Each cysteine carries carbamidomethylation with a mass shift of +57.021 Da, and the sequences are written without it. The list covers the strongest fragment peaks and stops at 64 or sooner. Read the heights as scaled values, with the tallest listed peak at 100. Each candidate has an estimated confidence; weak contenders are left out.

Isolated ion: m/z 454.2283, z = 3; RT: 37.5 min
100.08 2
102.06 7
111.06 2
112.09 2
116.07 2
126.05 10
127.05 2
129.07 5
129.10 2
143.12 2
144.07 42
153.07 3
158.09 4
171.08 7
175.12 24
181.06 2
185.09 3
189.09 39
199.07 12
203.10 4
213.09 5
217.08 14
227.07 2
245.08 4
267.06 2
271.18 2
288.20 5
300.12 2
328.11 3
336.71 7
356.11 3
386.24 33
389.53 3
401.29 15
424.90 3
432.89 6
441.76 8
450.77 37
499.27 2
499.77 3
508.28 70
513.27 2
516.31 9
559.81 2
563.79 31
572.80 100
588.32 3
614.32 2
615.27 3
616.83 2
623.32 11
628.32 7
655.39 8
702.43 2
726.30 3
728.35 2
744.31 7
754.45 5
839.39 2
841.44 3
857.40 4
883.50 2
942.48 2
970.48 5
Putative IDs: {"DTEDEVRDIIR": "confident, 99%"}
Modified residues: none | Elemental formula: C55H93N17O23 | Calculated mass: 1359.6630 Da | Error: +0.0 ppm | Intensity explained: 75% | Bond coverage: 10 of 10 | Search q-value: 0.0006 | Source protein: Ryanodine receptor 2 (RYR2, Q92736) | Protein positions: 3500-3510 | Taxon: Homo sapiens | Stretches of unproven order: none
Interpreted peaks: imm E at 102.06, imm R-NH3 at 112.09, y1-NH3 at 158.09, y1 at 175.12, a2 at 189.09, b2-H2O at 199.07, b2 at 217.08, int. ED-H2O at 227.07, int. ED at 245.08, y2-NH3 at 271.18, y2 at 288.20, b3-H2O at 328.11, y5^2 at 336.71, y6^2 at 386.24, y3 at 401.29, y7-H2O^2 at 441.76, y7^2 at 450.77, y8-H2O^2 at 499.27, y8-NH3^2 at 499.77, y8^2 at 508.28, y4 at 516.31, y9-H2O^2 at 563.79, y9^2 at 572.80, y10-H2O^2 at 614.32, y10^2 at 623.32, y5-NH3 at 655.39, y6-NH3 at 754.45, y7-NH3 at 883.50

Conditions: The sample under study is from Homo sapiens. Sample details: material: right atrium biopsy; clinical group: mitral valve regurgitation; fraction: 11. Proteolytic enzyme: trypsin. The measurements used Q Exactive as the mass spectrometer and HCD for fragmentation.